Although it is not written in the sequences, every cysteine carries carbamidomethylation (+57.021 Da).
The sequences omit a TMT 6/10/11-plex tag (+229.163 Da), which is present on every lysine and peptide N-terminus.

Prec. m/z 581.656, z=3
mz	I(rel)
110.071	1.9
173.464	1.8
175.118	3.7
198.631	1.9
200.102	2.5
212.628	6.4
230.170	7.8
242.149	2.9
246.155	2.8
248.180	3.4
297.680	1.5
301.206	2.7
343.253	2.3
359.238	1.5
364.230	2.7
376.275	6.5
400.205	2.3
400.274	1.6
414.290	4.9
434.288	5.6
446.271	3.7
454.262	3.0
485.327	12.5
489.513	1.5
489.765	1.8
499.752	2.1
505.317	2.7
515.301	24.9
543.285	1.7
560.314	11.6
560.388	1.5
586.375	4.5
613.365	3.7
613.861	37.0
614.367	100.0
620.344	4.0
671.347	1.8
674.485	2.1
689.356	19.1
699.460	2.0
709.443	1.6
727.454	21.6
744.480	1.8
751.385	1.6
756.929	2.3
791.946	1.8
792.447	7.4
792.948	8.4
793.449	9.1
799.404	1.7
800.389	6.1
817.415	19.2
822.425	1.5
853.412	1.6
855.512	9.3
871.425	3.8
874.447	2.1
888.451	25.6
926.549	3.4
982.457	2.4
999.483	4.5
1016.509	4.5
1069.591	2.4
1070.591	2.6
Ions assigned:
y1: 175.118
y2: 246.155
y3: 359.238
y4: 446.271
y5: 560.314
y6: 689.356
y7: 817.415
y8: 888.451
y9: 1016.509
b1: 343.253
b2: 414.290
b3: 485.327
b4: 614.367
b5: 727.454
b6: 855.512
b7: 926.549
y5-NH3: 543.285
y6-H2O: 671.347
y7-H2O: 799.404
y7-NH3: 800.389
y7-H2O^2+: 400.205
y8-NH3: 871.425
y9-NH3: 999.483
y9-H2O^2+: 499.752
b5-H2O: 709.443
a4: 586.375
a5: 699.460
QA internal: 200.102
LQ internal: 242.149
intact tag: 230.170
Matches:
1. LAAELQAQENSLAR - 99%
Backbone bonds with an ion: 13 of 13
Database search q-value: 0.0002
Protein: DM2 domain-containing protein (CTHT_0000310, G0RXT4)
Position in protein: 88-101
Organism: Chaetomium thermophilum
Neutral mass: 1741.946 Da

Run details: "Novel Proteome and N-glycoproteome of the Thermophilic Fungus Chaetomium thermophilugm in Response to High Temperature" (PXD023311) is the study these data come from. The origin of the sample is Thermochaetoides thermophila. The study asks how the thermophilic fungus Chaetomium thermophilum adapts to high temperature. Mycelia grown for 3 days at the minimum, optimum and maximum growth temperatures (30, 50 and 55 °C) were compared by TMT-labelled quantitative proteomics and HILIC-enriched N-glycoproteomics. The proteins had been digested by trypsin. For these measurements the instrument was Q Exactive Plus and fragmentation was done by HCD.